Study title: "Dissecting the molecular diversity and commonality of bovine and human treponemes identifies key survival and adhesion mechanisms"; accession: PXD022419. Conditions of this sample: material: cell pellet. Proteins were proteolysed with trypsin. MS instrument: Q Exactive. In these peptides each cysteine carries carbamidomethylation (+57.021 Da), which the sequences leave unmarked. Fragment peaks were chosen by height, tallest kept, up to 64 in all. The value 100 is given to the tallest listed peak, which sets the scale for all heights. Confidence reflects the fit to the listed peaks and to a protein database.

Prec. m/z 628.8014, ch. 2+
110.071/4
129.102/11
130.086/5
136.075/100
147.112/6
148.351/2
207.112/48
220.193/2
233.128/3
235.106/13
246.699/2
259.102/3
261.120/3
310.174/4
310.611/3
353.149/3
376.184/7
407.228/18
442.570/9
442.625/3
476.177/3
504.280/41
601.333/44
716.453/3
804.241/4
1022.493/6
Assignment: AYSGNYPPPYK (prob. 99%)
Modifications: none
Monoisotopic mass: 1255.5873 Da
Intensity explained: 88%
Cleavages seen: 6 of 10
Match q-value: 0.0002
Protein match: PPM-type phosphatase domain-containing protein (HMPREF9195_01936, A0AA87TEH6)
Measured neutral mass: 1255.588 Da
Peaks accounted for: 129.102: y1-H2O; 130.086: y1-NH3; 136.075: imm(Y); 147.112: y1; 207.112: a2; 233.128: int. YP-CO; 235.106: b2; 259.102: int. SGN; 261.120: int. YP; 310.174: y2; 407.228: y3; 476.177: b5-NH3; 504.280: y4; 601.333: y5; 1022.493: y9